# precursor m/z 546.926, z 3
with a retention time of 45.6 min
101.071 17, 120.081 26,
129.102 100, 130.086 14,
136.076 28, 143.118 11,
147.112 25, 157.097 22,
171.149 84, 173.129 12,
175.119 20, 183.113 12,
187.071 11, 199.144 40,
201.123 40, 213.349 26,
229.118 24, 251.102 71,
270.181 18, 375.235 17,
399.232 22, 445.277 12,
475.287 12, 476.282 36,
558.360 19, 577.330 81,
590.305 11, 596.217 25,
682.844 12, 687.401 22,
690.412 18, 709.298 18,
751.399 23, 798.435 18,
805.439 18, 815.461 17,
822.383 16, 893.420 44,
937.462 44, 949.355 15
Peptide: IDSAAM[Oxidation]NDDITTSLR
Certainty: 99%
PTMs: oxidation on M6 | Cleavages seen: 7 of 14 | Organism: Mus musculus | Stretches of unproven order: I1-D2, S3-D8, S13-L14
Peaks accounted for: y1 +R = 175.119; y3 +SL = 375.235; y4 +T = 476.282; y5 +T = 577.330; y6 +I = 690.412; y7 +D = 805.439; b2 +ID = 229.118; b9 = 949.355; a2 = 201.123
Probable co-eluting peptide: VVALIC[Carbamidomethyl]C[Carbamidomethyl]EK, 2+, precursor 546.28. Ions: y1 = 147.112; b2 = 199.144; b3 = 270.181; y4 = 596.217; y5 = 709.298; y6 = 822.383; y7 = 893.420

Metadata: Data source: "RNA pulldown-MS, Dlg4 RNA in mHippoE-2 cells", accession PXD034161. Sample source (organism): Mus musculus. Biotinylated synthetic RNA baits (A or m6A) on streptavidin-agarose incubated with mHippoE-2 cell lysate, washed at least five times, eluted with free biotin; LC-MS/MS on Q Exactive HF. Recorded for this sample: strain: mHippoE-2; material: hippocampal cell line lysate; extract: RNA pulldown, streptavidin-agarose, biotin elution. Protease: trypsin. The instrument in this experiment was Q Exactive HF.